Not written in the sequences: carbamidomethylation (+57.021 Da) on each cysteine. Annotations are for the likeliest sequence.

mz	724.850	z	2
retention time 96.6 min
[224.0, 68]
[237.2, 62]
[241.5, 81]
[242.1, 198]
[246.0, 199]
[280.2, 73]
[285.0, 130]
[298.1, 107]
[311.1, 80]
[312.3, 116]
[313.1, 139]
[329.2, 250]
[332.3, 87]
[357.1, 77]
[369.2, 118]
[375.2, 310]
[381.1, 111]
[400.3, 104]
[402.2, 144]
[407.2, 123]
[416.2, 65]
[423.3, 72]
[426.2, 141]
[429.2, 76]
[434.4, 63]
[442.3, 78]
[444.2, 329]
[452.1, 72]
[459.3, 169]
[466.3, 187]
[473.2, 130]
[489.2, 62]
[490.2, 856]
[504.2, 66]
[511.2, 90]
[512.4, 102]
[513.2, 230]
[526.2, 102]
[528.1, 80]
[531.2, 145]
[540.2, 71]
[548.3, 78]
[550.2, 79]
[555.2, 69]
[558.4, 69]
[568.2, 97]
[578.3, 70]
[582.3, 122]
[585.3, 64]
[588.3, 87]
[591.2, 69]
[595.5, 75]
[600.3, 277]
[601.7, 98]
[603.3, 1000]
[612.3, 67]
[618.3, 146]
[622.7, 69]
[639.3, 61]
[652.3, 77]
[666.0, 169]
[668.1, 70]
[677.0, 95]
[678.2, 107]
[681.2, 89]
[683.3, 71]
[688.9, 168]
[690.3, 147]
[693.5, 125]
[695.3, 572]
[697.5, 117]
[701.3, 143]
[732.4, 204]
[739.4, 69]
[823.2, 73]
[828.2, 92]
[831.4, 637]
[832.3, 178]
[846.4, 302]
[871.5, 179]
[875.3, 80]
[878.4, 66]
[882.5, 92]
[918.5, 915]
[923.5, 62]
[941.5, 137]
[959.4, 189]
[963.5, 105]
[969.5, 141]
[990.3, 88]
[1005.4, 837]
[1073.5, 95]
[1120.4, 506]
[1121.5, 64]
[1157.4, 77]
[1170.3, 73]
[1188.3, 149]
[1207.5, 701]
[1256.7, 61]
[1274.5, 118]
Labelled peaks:
246.0: y2 +AR
375.2: y3 +E
490.2: y4 +D
603.3: y5 +I
831.4: y7 +LD
918.5: y8 +S
1005.4: y9 +S
1120.4: y10 +D
1207.5: y11 +S
242.1: b3 +GAI
329.2: b4 +S
444.2: b5 +D
531.2: b6 +S
618.3: b7 +S
846.4: b9 +LD
959.4: b10 +I
1274.5: b13 +DEA
357.1: y3-H2O
473.2: y4-NH3
585.3: y5-H2O
701.3: y6-NH3
224.0: b3-H2O
311.1: b4-H2O
426.2: b5-H2O
513.2: b6-H2O
600.3: b7-H2O
941.5: b10-H2O
832.3: y7 13C
1121.5: y10 13C
Likeliest peptide: GAISDSSLDIDEAR
Match confidence: 99%
PTMs: none; Intensity explained: 56%; Bonds covered: 10 of 13; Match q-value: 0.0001

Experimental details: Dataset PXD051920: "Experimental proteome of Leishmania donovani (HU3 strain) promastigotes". Source species: Leishmania donovani. Conditions of this sample: strain: HU3; material: promastigote cells; time: mid-logarithmic growth phase; medium: RPMI with 10% fetal bovine serum and hemin. The enzyme used for digestion was trypsin. For these measurements the instrument was LTQ Orbitrap Velos. Expect fragment mass errors of up to 0.5 m/z.